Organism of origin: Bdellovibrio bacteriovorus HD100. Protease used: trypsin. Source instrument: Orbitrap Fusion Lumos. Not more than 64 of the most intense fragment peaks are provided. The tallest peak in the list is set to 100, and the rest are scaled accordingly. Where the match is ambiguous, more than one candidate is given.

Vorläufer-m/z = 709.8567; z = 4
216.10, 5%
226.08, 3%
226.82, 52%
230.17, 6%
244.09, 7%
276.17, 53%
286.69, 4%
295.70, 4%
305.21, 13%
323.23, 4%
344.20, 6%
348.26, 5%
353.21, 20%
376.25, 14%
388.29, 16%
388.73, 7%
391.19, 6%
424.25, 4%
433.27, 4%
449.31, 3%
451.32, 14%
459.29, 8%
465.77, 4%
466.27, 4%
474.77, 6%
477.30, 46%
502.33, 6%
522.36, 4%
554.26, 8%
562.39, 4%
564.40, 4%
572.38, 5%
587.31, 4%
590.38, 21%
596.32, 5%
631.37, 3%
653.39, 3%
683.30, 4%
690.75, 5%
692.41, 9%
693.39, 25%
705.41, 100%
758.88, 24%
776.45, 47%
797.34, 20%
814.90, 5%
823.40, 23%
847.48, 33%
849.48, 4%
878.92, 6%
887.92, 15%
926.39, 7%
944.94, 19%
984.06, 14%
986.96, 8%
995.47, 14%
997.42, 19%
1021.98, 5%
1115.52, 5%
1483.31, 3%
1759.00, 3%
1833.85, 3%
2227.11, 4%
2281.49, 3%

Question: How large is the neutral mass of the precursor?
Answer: 2835.398 Da, from (m/z − 1.00728) × 4.

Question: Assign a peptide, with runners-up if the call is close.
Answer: [TMTpro]-ATIDAATNEESK[TMTpro]AENEYDTR [secure]

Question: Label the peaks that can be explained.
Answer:
  276.17 y2
  391.19 y3
  554.26 y4
  683.30 y5
  797.34 y6
  926.39 y7
  997.42 y8
  758.88 y10^2+
  823.40 y11^2+
  887.92 y12^2+
  944.94 y13^2+
  995.47 y14^2+
  376.25 b1
  477.30 b2
  590.38 b3
  705.41 b4
  776.45 b5
  847.48 b6
  878.92 y12-H2O^2+
  986.96 y14-NH3^2+
  1021.98 y15-H2O^2+
  1115.52 y17-NH3^2+
  459.29 b2-H2O
  572.38 b3-H2O
  348.26 a1
  449.31 a2
  562.39 a3
  216.10 int. TN
  226.08 int. NE-H2O
  244.09 int. NE
  305.21 whole tag

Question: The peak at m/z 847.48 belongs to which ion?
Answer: mz=847.48; ion=b6; description=the first 6 residues (ATIDAA), charge 1+

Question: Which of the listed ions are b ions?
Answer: b1, b2, b3, b4, b5 and b6.

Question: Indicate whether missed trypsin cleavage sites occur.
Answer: 1, located after K12.